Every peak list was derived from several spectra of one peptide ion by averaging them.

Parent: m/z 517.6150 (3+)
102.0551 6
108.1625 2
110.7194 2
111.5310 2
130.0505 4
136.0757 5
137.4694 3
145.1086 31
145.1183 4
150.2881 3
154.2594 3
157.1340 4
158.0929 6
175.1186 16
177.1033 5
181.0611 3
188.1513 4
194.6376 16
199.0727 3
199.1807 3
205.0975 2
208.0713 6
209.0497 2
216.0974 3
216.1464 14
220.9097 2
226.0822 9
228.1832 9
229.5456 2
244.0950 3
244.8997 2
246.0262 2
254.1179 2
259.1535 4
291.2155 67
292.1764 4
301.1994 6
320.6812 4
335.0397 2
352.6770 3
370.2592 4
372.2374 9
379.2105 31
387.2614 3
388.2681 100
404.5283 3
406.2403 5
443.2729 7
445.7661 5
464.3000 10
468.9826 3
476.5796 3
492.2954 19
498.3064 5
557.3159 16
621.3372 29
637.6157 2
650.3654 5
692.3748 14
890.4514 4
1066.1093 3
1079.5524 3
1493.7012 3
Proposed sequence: [iTRAQ4plex]-AYIEALNEDPK[iTRAQ4plex]
Match probability: 0.99
Elemental formula: C64[13C]6H111N15[15N]2O22 | Backbone bonds with an ion: 7 of 10 | Order taken from the database: L6-D9
Annotated peaks:
imm E 102.06
imm Y 136.08
whole tag 145.11
a1+ 188.15
y2++ 194.64
int. NE-CO 216.10
b1+ 216.15
int. NE-H2O 226.08
int. NE 244.10
y1+ 291.22
y2-H2O+ 370.26
b2+ 379.21
y2+ 388.27
a3+ 464.30
b3+ 492.30
b4+ 621.34
b5+ 692.37

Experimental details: The sample was prepared from Arabidopsis thaliana. Fragmentation = HCD.